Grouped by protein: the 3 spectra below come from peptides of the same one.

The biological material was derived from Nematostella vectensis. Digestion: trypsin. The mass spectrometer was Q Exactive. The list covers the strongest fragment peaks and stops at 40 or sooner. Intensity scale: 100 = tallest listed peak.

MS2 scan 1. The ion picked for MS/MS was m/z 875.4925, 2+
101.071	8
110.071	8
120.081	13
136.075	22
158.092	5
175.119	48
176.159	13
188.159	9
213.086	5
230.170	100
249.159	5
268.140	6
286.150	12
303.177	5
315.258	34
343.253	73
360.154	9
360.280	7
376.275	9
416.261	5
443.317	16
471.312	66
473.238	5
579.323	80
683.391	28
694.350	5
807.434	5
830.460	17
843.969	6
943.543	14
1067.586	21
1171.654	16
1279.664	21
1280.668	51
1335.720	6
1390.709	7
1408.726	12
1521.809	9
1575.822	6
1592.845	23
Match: [TMT6plex]-LQPDFIIDYLQR, probability 0.99
What each peak is: 175.119 is y1, 303.177 is y2, 416.261 is y3, 579.323 is y4, 694.350 is y5, 807.434 is y6, 1067.586 is y8, 1279.664 is y10, 343.253 is b1, 471.312 is b2, 683.391 is b4, 830.460 is b5, 943.543 is b6, 1171.654 is b8, 158.092 is y1-17, 286.150 is y2-17, 1390.709 is y11-17, 315.258 is a1, 443.317 is a2, 213.086 is int(PD), 360.154 is int(PDF), 473.238 is int(PDFI), 101.071 is imm. Q, 120.081 is imm. F, 136.075 is imm. Y, 230.170 is whole tag

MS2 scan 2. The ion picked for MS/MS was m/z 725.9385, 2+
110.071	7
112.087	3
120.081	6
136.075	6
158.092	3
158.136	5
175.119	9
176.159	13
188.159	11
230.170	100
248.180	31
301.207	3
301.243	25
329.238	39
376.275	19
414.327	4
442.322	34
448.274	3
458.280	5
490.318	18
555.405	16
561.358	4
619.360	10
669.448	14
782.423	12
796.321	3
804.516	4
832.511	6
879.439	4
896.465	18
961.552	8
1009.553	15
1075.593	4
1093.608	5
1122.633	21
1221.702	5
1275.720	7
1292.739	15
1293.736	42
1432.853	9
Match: [TMT6plex]-VLLNYENK[TMT6plex], probability 0.99
What each peak is: 376.275 is y1, 490.318 is y2, 619.360 is y3, 782.423 is y4, 896.465 is y5, 1009.553 is y6, 1122.633 is y7, 329.238 is b1, 442.322 is b2, 555.405 is b3, 669.448 is b4, 832.511 is b5, 961.552 is b6, 1075.593 is b7, 879.439 is y5-17, 301.243 is a1, 414.327 is a2, 804.516 is a5, 136.075 is imm. Y, 230.170 is whole tag

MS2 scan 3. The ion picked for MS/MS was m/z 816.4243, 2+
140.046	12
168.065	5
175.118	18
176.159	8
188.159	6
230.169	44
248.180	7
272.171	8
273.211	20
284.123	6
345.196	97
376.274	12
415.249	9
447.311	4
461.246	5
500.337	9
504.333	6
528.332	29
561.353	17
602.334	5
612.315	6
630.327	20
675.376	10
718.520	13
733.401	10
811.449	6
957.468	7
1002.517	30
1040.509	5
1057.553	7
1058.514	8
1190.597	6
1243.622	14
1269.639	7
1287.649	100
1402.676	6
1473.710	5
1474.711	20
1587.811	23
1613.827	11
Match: [TMT6plex]-DPSTPTETITNAR, probability 0.99
What each peak is: 175.118 is y1, 461.246 is y4, 675.376 is y6, 1002.517 is y9, 1190.597 is y11, 1287.649 is y12, 345.196 is b1, 630.327 is b4, 957.468 is b7, 1058.514 is b8, 1269.639 is y12-18, 612.315 is b4-18, 1040.509 is b8-18, 602.334 is a4, 230.169 is whole tag

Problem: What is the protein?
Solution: CNH domain-containing protein (NEMVEDRAFT_v1g184615, A7S1S5).

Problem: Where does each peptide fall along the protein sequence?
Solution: VLLNYENK (296-303), LQPDFIIDYLQR (581-592), DPSTPTETITNAR (633-645).

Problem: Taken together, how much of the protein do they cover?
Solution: 33 of 870 residues covered (4%).